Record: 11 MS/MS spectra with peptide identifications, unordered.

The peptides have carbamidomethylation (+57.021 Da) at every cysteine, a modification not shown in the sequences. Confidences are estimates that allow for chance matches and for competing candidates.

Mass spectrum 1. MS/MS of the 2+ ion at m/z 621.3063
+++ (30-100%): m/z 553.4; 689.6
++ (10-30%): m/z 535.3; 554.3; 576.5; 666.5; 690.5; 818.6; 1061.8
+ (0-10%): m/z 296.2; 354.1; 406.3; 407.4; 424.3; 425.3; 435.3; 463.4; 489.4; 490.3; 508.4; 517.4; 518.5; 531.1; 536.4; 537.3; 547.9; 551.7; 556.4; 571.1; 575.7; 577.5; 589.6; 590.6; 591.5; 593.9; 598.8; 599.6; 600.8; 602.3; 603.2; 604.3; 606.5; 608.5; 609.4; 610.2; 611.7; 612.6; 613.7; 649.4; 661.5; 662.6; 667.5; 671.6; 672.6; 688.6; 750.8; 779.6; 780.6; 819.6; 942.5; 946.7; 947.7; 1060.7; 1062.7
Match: LADYLIEQNY - 99%
Chemical formula: C57H84N12O19; Mass error: +0.4 ppm; Bond coverage: 6 of 9
Assigned peaks:
424.3: y3
553.4: y4
666.5: y5
779.6: y6
463.4: b4
576.5: b5
689.6: b6
818.6: b7
946.7: b8
1060.7: b9
535.3: y4-18
661.5: a6
612.6: precursor-18^2
425.3: y3 isotope
554.3: y4 isotope
577.5: b5 isotope
667.5: y5 isotope
690.5: b6 isotope
780.6: y6 isotope
819.6: b7 isotope
947.7: b8 isotope

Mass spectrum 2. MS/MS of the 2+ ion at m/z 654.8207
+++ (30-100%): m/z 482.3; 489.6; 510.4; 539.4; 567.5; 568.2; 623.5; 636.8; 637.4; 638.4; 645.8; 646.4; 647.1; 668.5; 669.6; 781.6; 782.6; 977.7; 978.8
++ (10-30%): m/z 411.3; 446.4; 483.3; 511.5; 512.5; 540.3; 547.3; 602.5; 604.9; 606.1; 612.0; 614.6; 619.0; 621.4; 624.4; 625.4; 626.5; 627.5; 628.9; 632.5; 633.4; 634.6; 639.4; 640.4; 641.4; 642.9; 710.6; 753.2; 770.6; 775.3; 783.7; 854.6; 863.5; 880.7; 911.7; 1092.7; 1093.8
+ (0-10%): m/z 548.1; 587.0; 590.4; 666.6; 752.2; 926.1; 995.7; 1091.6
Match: ESDPVLEQTYK - 99%
Chemical formula: C57H89N13O22; Mass error: +1.8 ppm; Bond coverage: 7 of 10
Assigned peaks:
539.4: y4
668.5: y5
781.6: y6
880.7: y7
977.7: y8
489.6: y8^2
1092.7: y9
590.4: y10^2
641.4: b6
770.6: b7
623.5: b6-18
411.3: y3 or b4-18
645.8: precursor-18^2
624.4: b6-18 isotope
669.6: y5 isotope

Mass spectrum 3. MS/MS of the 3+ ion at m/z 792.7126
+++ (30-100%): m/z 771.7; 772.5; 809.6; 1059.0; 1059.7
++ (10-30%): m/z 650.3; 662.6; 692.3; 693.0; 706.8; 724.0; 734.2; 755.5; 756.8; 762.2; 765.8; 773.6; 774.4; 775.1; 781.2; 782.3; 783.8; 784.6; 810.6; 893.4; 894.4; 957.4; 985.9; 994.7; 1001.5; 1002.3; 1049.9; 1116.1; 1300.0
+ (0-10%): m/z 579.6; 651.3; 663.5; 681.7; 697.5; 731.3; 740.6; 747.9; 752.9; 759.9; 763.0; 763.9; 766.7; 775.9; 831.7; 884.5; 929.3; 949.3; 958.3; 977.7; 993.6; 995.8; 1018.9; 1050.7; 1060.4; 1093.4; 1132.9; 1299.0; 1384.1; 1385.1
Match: LM(+15.99)DSEWSKPEYGKPFVFGDK - 90%
Chemical formula: C110H158N24O33S; Mass error: +0.7 ppm; Bond coverage: 8 of 19
Assigned peaks:
809.6: y7
994.7: y9
579.6: y10^2
756.8: y13^2
893.4: y15^2
957.4: y16^2
1001.5: y17^2
1059.0: y18^2
810.6: y7 isotope
995.8: y9 isotope

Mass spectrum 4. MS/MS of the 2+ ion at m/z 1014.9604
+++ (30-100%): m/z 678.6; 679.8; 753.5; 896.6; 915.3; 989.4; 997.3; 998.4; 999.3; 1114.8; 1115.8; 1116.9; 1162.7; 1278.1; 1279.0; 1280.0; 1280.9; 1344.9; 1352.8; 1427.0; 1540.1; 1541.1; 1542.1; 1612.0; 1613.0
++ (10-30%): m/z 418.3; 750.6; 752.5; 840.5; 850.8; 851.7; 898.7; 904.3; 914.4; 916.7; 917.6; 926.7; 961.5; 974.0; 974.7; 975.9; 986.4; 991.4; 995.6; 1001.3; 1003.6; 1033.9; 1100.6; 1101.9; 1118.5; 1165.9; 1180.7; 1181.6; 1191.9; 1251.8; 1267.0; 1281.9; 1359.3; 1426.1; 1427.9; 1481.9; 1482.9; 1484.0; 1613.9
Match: DSGCAGGFYTYTAFITAAR - 90%
Chemical formula: C90H129N23O29S; Mass error: +0.7 ppm; Bond coverage: 7 of 18
Assigned peaks:
418.3: y4
678.6: y6
850.8: y8
1114.8: y10
1278.1: y11
1481.9: y13
914.4: y17^2
752.5: b8
915.3: b9
1612.0: b15
1613.0: b15 isotope

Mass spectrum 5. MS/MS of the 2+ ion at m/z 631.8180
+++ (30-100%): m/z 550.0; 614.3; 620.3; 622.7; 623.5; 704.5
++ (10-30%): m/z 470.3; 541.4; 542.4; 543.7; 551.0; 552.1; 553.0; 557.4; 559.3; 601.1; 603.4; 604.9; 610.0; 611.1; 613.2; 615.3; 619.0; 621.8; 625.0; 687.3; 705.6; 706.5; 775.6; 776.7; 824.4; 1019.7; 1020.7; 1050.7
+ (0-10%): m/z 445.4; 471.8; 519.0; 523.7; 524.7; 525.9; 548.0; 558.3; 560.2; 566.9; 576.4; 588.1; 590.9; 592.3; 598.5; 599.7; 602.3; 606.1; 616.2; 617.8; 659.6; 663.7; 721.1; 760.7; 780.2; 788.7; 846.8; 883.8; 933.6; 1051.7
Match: SLESAAFPTDPK - 99%
Chemical formula: C56H87N13O20; Mass error: +1.9 ppm; Bond coverage: 6 of 11
Assigned peaks:
557.4: y5
704.5: y6
775.6: y7
846.8: y8
933.6: y9
559.3: b6
706.5: b7
1019.7: b10
470.3: b5-18
541.4: b6-18
622.7: precursor-18^2
558.3: y5 isotope
560.2: b6 isotope
705.6: y6 isotope
776.7: y7 isotope
1020.7: b10 isotope

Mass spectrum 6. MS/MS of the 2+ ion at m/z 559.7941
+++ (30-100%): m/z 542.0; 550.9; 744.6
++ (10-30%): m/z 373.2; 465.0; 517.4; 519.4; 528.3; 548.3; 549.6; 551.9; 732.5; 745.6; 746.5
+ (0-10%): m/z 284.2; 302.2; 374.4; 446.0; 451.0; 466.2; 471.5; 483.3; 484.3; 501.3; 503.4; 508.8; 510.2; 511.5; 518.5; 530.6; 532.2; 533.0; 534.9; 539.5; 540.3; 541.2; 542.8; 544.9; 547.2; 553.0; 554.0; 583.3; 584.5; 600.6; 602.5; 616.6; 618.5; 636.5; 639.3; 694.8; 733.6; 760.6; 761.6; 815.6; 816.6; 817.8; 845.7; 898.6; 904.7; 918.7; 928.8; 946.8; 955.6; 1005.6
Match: ATTLNVTDAGR - 99%
Chemical formula: C45H79N15O18; Mass error: +0.8 ppm; Bond coverage: 5 of 10
Assigned peaks:
519.4: y5
618.5: y6
732.5: y7
845.7: y8
816.6: b8
465.0: y9-18^2
483.3: b5-18
484.3: b5-17
550.9: precursor-18^2
733.6: y7 isotope

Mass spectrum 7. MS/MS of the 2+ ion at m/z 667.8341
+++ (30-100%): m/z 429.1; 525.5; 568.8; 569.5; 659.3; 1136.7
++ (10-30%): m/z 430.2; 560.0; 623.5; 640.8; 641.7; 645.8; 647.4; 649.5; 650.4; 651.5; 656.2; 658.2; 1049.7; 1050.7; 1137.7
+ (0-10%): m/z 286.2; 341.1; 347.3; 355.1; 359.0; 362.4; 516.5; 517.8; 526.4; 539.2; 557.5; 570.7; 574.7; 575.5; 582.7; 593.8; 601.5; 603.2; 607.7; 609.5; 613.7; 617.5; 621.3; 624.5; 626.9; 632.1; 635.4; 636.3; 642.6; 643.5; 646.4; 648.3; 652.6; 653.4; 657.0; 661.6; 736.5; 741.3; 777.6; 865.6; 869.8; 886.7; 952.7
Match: VVSPSELM(+15.99)ETAR - 99%
Chemical formula: C55H95N15O21S; Mass error: -0.8 ppm; Bond coverage: 7 of 11
Assigned peaks:
347.3: y3
623.5: y5
736.5: y6
865.6: y7
952.7: y8
1049.7: y9
525.5: y9^2
1136.7: y10
568.8: y10^2
286.2: b3
560.0: y10-18^2
659.3: precursor-18^2
624.5: y5 isotope
1050.7: y9 isotope
1137.7: y10 isotope

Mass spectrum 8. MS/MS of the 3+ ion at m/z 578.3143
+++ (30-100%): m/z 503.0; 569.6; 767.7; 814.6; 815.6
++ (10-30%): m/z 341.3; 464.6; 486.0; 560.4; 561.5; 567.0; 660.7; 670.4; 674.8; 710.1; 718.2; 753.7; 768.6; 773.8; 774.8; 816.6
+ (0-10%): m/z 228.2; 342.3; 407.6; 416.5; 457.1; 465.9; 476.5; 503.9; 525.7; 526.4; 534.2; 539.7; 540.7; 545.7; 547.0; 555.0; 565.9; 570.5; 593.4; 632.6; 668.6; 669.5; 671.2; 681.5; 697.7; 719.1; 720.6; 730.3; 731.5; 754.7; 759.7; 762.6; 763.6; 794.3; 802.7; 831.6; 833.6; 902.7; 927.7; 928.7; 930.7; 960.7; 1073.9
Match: AKVDFVLETHVEAFK - 99%
Chemical formula: C81H125N19O23; Mass error: +0.9 ppm; Bond coverage: 8 of 14
Assigned peaks:
593.4: y5
416.5: y7^2
960.7: y8
1073.9: y9
718.2: y12^2
767.7: y13^2
773.8: b7
902.7: b8
720.6: b13^2
794.3: b14^2
476.5: y4-18
814.6: y7-17
660.7: y11^2 or b6
831.6: y7 or y14^2

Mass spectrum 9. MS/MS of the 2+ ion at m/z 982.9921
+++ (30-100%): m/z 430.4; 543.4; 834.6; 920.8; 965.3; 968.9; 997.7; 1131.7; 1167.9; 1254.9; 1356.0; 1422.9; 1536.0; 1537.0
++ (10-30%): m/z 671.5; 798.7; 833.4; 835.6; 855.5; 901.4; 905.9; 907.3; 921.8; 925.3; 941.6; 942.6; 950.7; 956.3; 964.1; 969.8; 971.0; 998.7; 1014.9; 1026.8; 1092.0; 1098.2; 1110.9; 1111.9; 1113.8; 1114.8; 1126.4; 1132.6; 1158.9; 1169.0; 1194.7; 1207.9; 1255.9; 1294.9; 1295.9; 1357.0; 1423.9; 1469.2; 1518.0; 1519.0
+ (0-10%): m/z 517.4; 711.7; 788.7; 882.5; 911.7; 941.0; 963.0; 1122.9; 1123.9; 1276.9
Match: DSFFLTSGLYYQLPTGR - 99%
Chemical formula: C92H133N21O27; Mass error: +0.8 ppm; Bond coverage: 11 of 16
Assigned peaks:
430.4: y4
543.4: y5
671.5: y6
834.6: y7
997.7: y8
1110.9: y9
1167.9: y10
1254.9: y11
1356.0: y12
1469.2: y13
882.5: y15^2
711.7: b6
798.7: b7
855.5: b8
1131.7: b10
1294.9: b11
1422.9: b12
1536.0: b13
950.7: b9-18
1113.8: b10-18
1276.9: b11-18
1518.0: b13-18
835.6: y7 isotope
998.7: y8 isotope
1111.9: y9 isotope
1114.8: b10-18 isotope
1132.6: b10 isotope
1169.0: y10 isotope
1255.9: y11 isotope
1295.9: b11 isotope
1357.0: y12 isotope
1423.9: b12 isotope
1519.0: b13-18 isotope
1537.0: b13 isotope

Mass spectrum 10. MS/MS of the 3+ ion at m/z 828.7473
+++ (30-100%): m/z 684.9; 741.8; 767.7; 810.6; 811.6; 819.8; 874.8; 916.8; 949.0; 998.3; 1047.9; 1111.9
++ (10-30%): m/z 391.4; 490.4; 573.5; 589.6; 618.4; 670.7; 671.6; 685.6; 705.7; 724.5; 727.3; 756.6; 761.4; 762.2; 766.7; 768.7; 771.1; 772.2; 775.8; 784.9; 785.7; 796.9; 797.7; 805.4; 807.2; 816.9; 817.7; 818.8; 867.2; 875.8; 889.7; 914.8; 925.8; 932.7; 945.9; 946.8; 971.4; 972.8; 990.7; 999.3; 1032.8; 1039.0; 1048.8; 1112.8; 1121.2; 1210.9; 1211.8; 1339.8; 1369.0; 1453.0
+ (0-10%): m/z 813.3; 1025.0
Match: VYPEGSSDEFVEISAGDLVVFPK - 99%
Chemical formula: C114H170N24O38; Mass error: +3.7 ppm; Bond coverage: 10 of 22
Assigned peaks:
391.4: y3
490.4: y4
589.6: y5
817.7: y7
874.8: y8
945.9: y9
1032.8: y10
573.5: y11^2
1111.9: y21^2
1339.8: b12
670.7: b12^2
727.3: b13^2
998.3: b19^2
1047.9: b20^2
1121.2: b21^2
685.6: y6-17
818.8: y7 isotope
875.8: y8 isotope

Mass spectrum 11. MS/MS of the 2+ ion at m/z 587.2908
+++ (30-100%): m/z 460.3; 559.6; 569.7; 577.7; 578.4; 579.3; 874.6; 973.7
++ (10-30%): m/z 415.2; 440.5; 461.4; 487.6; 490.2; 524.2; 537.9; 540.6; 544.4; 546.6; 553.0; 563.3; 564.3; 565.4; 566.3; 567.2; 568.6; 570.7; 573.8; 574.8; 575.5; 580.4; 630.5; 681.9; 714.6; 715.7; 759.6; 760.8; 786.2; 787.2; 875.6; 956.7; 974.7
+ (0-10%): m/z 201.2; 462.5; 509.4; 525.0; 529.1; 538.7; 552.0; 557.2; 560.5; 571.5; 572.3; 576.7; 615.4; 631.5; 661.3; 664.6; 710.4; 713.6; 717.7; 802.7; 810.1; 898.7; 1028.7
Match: AEVDEAVNQAK - 99%
Chemical formula: C48H80N14O20; Mass error: -0.2 ppm; Bond coverage: 8 of 10
Assigned peaks:
460.3: y4
559.6: y5
630.5: y6
759.6: y7
874.6: y8
973.7: y9
487.6: y9^2
552.0: y10^2
201.2: b2
544.4: b5
714.6: b7
956.7: b9
578.4: precursor-18^2
461.4: y4 isotope
560.5: y5 isotope
631.5: y6 isotope
715.7: b7 isotope
760.8: y7 isotope
875.6: y8 isotope
974.7: y9 isotope

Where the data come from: The sample originates from Selaginella moellendorffii. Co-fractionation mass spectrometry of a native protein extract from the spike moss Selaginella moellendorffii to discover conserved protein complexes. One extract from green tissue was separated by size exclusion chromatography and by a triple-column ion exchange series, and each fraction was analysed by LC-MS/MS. Protein cleavage by trypsin. The instrument used was Orbitrap Fusion Lumos. MS2 resolution: low (0.5 m/z tolerance).